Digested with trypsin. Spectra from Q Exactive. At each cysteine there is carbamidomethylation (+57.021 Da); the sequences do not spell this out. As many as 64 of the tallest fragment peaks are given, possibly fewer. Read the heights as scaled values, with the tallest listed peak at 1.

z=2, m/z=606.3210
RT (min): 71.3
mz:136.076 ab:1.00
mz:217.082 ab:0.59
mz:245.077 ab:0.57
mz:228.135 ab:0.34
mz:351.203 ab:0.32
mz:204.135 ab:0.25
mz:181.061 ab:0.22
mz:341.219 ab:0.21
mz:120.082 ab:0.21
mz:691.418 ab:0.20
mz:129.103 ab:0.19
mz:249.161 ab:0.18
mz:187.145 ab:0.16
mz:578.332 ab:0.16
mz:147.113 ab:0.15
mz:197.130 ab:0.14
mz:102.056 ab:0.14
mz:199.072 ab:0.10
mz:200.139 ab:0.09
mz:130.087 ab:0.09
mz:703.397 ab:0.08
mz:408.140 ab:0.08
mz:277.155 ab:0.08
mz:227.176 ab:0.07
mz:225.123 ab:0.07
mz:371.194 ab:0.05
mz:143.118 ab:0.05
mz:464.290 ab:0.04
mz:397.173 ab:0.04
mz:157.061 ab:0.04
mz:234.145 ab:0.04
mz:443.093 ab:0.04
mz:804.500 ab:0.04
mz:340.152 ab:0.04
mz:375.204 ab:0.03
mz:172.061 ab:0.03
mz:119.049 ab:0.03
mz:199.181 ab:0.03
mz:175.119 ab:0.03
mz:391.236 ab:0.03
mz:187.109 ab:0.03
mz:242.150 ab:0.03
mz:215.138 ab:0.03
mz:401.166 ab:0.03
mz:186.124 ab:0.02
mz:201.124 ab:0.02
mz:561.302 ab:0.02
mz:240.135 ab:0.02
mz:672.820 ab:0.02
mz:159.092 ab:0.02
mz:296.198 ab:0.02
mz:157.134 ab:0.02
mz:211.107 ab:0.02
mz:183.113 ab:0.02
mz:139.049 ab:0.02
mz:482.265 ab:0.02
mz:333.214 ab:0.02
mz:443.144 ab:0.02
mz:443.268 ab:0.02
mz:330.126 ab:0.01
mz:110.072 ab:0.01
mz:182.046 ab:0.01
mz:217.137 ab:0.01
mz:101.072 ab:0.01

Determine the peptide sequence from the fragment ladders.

Since the precursor at m/z 606.3210 has charge 2+, its neutral mass is 1210.627 Da.

The y ladder begins at 19.018 (water plus a proton) and is read from the C-terminus:
y1 147.113: +128.095 = K
y2 204.135: +57.022 = G
y3 351.203: +147.068 = F
y4 464.290: +113.087 = L/I
y5 578.332: +114.042 = N
y6 691.418: +113.086 = L/I
y7 804.500: +113.082 = L/I
The whole peptide (MH+) lies 407.13 above the last y ion, matching an unread stretch

b-ion series, N-terminus onward, starting at 1.007 (a proton):
b2 245.077: +244.070 = tentatively D + E, or M(+15.99) + P, order unknown
b3 408.140: +163.063 = Y

From these steps alone: [gap 244.070]YLLNLFGK. L stands for leucine or isoleucine, which have the same mass.

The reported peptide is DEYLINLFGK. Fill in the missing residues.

The gap of 244.070 is DE, calculated 244.070.
The whole peptide comes to 1210.623 Da, against 1210.627 measured.

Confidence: firm, 99%
Peaks accounted for:
m/z 102.056: imm E
m/z 120.082: imm F
m/z 129.103: y1-H2O
m/z 130.087: y1-NH3
m/z 136.076: imm Y
m/z 147.113: y1
m/z 186.124: y2-H2O
m/z 187.109: y2-NH3
m/z 199.181: LI-CO internal
m/z 200.139: IN-CO internal
m/z 204.135: y2
m/z 217.082: a2
m/z 227.176: LI internal
m/z 228.135: IN internal
m/z 245.077: b2
m/z 249.161: YL-CO internal
m/z 277.155: YL internal
m/z 341.219: LIN internal
m/z 351.203: y3
m/z 375.204: NLF internal
m/z 408.140: b3
m/z 464.290: y4
m/z 561.302: y5-NH3
m/z 578.332: y5
m/z 691.418: y6
m/z 804.500: y7